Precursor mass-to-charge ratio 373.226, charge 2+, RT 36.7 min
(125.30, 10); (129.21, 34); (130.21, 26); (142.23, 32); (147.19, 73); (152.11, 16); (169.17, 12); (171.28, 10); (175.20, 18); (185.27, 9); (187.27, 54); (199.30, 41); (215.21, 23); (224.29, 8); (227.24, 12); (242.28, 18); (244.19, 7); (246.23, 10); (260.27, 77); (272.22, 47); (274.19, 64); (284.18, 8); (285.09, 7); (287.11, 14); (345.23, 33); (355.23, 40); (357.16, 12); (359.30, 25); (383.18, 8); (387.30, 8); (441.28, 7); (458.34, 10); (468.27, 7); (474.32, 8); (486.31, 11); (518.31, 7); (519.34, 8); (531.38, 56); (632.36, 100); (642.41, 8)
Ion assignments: 632.36 y6, 260.27 y2, 147.19 y1, 531.38 y5, 187.27 a2, 272.22 b3, 129.21 y1-H2O, 359.30 y3, 215.21 b2, 242.28 y2-H2O, 486.31 b5, 458.34 a5, 387.30 b4, 474.32 y4, 244.19 a3, 468.27 b5-H2O
Hits:
1. LTGDVLK - near certain
Formula: C33H60N8O11
Calculated monoisotopic mass: 744.4382 Da
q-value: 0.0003
Neutral mass: 744.437 Da
Stretches of unproven order: none

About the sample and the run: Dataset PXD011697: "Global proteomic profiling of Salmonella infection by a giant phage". Taxonomy: Salmonella phage SPN3US. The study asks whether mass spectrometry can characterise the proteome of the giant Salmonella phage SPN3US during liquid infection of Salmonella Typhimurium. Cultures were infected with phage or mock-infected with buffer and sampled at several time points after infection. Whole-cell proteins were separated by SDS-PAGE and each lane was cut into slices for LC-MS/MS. Experimental condition: material: cells; medium: M9CA medium with glucose. The protease here was trypsin. Measurements were performed with Orbitrap Fusion Lumos as the instrument. Fragments were measured at unit resolution, so match them within 0.5 m/z.